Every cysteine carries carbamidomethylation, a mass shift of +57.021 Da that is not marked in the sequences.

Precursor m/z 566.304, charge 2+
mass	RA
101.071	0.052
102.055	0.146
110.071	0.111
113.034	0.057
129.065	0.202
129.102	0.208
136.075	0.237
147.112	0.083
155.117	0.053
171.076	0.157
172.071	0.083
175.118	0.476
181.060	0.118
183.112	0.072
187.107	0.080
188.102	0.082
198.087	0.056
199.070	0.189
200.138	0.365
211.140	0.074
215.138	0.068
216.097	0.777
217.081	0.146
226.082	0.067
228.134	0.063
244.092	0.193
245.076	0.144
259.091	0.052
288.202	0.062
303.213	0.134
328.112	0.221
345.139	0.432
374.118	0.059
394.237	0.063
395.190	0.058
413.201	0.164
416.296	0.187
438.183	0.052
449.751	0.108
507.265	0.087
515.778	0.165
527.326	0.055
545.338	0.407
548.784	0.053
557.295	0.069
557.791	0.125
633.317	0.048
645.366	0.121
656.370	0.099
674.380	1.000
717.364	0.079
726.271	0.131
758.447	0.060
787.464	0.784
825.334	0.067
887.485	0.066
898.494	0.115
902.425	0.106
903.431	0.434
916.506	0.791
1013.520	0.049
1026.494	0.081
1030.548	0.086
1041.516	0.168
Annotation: 175.118 y1 +R, 303.213 y2 +K, 416.296 y3 +I, 545.338 y4 +E, 674.380 y5 +E, 787.464 y6 +L, 394.237 y6(2+), 916.506 y7 +E, 1030.548 y8 +N, 515.778 y8(2+), 216.097 b2 +TN, 345.139 b3 +E, 527.326 y4-H2O, 656.370 y5-H2O, 898.494 y7-H2O, 449.751 y7-H2O(2+), 1013.520 y8-NH3, 507.265 y8-NH3(2+), 198.087 b2-H2O, 199.070 b2-NH3, 328.112 b3-NH3, 188.102 a2, 557.295 parent-H2O(2+), 557.791 parent-NH3(2+), 226.082 internal NE-H2O, 244.092 internal NE, 259.091 internal EE, 102.055 imm. E
First choice: TNELEEIKR, near certain
Molecular formula: C47H82N14O18; Calculated monoisotopic mass: 1130.5932 Da; Explained intensity: 63%; Bonds covered: 8 of 8; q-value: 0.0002; Order not shown by the fragments: none

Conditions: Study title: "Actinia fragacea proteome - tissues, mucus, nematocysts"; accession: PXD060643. This sample is of Actinia fragacea origin. Proteome survey of the sea anemone Actinia fragacea, comparing the venomous nematocyst extract with four tissues (acrorhagi, tentacles, mesenteric filaments, column) and mucus secretion. Nematocysts were isolated from pooled tentacles of specimen batches, and tissues and mucus were dissected from three specimens, to catalogue toxins, antimicrobial peptides and other bioactive proteins. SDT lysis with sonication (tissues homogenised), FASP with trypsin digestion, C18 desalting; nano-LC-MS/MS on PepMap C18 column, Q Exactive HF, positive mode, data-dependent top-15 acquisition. Sample details: extract: SDT buffer protein extract, trypsin digest. The proteins underwent trypsin digestion. The instrument used was Q Exactive HF.